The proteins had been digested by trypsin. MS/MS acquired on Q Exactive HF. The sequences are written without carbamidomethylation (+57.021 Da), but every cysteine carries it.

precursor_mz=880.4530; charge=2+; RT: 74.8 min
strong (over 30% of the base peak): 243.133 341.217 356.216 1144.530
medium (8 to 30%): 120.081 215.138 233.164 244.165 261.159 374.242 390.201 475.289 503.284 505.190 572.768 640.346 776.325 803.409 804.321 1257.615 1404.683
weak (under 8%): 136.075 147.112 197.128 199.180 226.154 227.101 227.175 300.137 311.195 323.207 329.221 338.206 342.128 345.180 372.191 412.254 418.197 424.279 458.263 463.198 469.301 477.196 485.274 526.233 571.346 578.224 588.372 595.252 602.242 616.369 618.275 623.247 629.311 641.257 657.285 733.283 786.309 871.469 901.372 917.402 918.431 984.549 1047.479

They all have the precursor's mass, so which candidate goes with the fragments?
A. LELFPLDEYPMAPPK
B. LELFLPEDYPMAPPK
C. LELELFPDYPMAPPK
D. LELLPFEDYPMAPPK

Selected: B, LELFLPEDYPMAPPK. The b and y ions that match come to 13 for A, 17 for B, 10 for C and 12 for D.

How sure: very strong, 99%
Interpreted peaks: 120.081 immonium F, 136.075 immonium Y, 147.112 y1, 215.138 a2, 226.154 y2-18, 227.101 int. PE, 233.164 int. LF-28, 243.133 b2, 244.165 y2, 261.159 int. LF, 300.137 int. PMA, 323.207 y3-18, 338.206 b3-18, 341.217 y3, 342.128 int. PED, 356.216 b3, 372.191 int. ELF-18, 374.242 int. LFL, 390.201 int. ELF, 412.254 y4, 463.198 int. YPMA, 475.289 a4, 485.274 b4-18, 503.284 b4, 505.190 int. PEDY, 572.768 y10^2, 588.372 a5, 602.242 int. PEDYP, 616.369 b5, 629.311 y11^2, 640.346 y6, 733.283 int. PEDYPM, 803.409 y7, 918.431 y8, 1047.479 y9, 1144.530 y10, 1257.615 y11, 1404.683 y12